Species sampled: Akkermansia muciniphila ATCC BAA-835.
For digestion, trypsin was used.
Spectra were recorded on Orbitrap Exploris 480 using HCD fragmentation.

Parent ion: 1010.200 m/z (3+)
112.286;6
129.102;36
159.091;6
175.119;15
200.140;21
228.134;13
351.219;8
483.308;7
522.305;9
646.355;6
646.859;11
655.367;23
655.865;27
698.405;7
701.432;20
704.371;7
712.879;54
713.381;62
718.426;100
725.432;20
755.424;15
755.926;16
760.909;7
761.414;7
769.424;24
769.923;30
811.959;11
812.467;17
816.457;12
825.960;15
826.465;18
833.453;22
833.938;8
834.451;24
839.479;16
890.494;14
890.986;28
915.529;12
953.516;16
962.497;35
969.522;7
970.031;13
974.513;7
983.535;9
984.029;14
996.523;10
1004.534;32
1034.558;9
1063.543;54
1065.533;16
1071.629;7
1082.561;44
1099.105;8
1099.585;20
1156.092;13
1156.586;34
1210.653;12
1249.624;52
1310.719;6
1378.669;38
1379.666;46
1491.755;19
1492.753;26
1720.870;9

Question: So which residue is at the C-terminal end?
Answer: R = arginine.

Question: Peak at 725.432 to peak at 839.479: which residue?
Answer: Delta = 114.047; match: asparagine (N) (residue mass 114.043).

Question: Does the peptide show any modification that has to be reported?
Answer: No modification to report.

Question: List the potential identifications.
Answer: NIVRELNNEKVDILEWTEDPVTFVR (prob. 99%)

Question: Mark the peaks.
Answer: {"y6": 718.426, "b12++ iso1": 713.381, "y9": 1063.543, "b12++": 712.879, "y10": 1249.624, "y11 iso1": 1379.666, "b9": 1082.561, "y11": 1378.669, "y8": 962.497, "b19++ iso1": 1156.586, "precursor-NH3+++": 1004.534, "b13++ iso1": 769.923, "b11++ iso1": 655.865, "y12 iso1": 1492.753, "b13++": 769.424, "b11++": 655.367, "y7": 833.453, "a2": 200.140, "b6": 725.432, "y12": 1491.755, "b14++ iso1": 826.465, "b8": 953.516, "b7": 839.479, "b9-NH3": 1065.533, "b14++": 825.960, "y1": 175.119, "b16++ iso1": 984.029, "b15++": 890.494, "b19++": 1156.092, "b2": 228.134, "b10": 1210.653, "b11-NH3++": 646.859, "b16++": 983.535, "y4": 522.305, "b12-NH3++": 704.371, "b13-NH3++ iso1": 761.414, "b13-NH3++": 760.909, "b16-H2O++": 974.513, "b4": 483.308, "b11-H2O++": 646.355, "W immonium": 159.091}

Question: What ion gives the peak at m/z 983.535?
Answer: That peak, m/z 983.535, is b16++: the first 16 residues (NIVRELNNEKVDILEW), charge 2+.

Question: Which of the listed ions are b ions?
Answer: b2, b4, b6, b7, b8, b9, b10, b11, b12, b13, b14, b15, b16 and b19.

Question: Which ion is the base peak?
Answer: At m/z 718.426 the ion is y6, which denotes the last 6 residues (PVTFVR), charge 1+.